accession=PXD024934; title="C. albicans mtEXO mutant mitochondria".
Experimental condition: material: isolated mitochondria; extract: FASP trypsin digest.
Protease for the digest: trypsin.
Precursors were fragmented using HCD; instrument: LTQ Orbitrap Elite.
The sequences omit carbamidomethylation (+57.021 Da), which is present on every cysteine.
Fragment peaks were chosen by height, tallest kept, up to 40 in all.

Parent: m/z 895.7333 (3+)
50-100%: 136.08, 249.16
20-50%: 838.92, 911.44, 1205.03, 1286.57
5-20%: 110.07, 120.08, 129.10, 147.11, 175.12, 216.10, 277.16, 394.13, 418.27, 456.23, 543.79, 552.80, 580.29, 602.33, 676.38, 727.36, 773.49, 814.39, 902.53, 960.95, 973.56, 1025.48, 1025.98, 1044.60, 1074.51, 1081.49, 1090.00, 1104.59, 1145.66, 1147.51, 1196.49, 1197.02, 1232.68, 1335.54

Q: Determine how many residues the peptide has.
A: The peptide has 21 residues.

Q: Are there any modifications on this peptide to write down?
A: None.

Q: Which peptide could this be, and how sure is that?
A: IYDDEEEDGRLFEYPSFYQNR, 0.99

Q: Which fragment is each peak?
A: 136.08 imm(Y), 249.16 a2+, 1205.03 y19++, 911.44 y7+, 838.92 y13++, 1286.57 y20++, 120.08 imm(F), 1147.51 y18++, 1025.98 y16++ isotope, 1090.00 y17++, 277.16 b2+, 814.39 y6+, 1074.51 y8+, 960.95 y15++, 1025.48 y16++, 175.12 y1+, 727.36 y5+, 456.23 y7++, 394.13 internal-YDD, 1081.49 y17-NH3++, 580.29 y4+